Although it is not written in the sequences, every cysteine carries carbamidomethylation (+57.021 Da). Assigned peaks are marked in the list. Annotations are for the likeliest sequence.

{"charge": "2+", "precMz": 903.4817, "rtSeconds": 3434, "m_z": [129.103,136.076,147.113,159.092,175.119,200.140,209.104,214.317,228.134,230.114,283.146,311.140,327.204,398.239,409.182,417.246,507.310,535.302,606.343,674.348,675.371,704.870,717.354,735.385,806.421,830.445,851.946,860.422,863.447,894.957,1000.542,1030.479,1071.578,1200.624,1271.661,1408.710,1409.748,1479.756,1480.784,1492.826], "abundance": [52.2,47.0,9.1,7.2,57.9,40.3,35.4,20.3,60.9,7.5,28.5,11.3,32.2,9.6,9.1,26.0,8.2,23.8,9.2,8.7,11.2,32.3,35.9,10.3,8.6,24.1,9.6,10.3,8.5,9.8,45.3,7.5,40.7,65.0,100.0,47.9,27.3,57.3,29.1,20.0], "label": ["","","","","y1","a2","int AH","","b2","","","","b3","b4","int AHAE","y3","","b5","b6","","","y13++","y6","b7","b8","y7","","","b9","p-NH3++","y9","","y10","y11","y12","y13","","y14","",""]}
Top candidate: NLVAHAEAGIIGQDLER
P(correct): 0.99
Also possible: n/a
Elemental formula: C77H128N24O26 | Calculated mass: 1804.9432 Da | Mass error: +3.1 ppm | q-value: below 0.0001 | Species: Dreissena polymorpha | Measured neutral mass: 1804.949 Da | Residues the ladder does not order: N1-L2, G12-D14, L15-E16

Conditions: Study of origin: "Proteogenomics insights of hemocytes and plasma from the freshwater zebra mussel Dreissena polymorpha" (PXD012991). This sample is of Dreissena polymorpha origin. Digestion protease: trypsin. These spectra were measured on Q Exactive.